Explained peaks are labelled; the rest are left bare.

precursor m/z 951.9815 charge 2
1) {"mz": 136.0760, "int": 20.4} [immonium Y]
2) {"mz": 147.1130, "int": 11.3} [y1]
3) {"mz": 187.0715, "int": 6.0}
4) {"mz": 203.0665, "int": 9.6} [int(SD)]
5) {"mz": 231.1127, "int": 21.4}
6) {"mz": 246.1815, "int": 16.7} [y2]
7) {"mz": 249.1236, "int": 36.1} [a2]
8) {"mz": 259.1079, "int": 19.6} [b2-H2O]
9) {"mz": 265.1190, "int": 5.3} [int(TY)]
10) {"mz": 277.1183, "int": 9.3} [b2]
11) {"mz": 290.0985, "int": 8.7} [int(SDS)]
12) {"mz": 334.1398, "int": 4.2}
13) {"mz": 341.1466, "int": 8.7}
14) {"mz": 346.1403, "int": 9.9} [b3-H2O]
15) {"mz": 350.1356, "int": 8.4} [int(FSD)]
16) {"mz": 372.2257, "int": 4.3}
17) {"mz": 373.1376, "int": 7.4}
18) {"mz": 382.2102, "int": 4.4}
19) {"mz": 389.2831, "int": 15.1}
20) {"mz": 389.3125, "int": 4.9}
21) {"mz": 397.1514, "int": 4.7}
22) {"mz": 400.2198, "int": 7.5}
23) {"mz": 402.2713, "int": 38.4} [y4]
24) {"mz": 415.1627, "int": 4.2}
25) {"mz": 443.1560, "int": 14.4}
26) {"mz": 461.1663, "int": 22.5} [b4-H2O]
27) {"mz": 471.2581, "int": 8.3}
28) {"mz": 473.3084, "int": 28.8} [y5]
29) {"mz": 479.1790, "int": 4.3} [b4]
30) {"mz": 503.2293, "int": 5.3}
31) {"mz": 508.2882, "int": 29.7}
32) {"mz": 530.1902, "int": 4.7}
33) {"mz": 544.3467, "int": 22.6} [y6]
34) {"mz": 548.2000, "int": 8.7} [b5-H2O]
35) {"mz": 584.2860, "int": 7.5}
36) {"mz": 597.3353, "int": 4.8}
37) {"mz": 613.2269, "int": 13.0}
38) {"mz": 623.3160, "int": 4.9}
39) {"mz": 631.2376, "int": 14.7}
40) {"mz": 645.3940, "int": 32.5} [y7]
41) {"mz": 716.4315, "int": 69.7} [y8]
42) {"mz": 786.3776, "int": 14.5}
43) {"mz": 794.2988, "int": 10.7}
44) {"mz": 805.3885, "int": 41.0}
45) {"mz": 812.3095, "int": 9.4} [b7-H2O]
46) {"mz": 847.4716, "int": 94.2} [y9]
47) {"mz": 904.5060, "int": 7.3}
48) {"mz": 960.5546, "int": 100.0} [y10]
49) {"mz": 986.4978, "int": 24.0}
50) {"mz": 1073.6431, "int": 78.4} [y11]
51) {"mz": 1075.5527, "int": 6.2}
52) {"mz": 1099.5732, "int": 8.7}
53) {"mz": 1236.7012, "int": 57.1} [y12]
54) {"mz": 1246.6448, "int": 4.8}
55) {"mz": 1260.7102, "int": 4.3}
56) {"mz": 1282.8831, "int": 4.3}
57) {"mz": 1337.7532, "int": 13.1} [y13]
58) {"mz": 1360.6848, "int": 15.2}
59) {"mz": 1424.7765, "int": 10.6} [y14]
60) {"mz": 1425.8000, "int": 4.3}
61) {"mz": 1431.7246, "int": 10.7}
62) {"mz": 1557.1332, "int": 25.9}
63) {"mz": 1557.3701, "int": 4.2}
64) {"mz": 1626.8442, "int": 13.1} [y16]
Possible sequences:
1) EFSDSTYLLMATAAGVVK (confident)
Elemental formula: C85H135N19O28S; Mass error: +2.1 ppm; Intensity explained: 66%; Backbone bonds with an ion: 14 of 17; From protein: DNA gyrase subunit A (gyrA, A0A0B7GWI4)

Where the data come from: Recorded for this sample: organism: Treponema phagedenis; material: cell pellet. Enzyme: trypsin. Instrument = Q Exactive.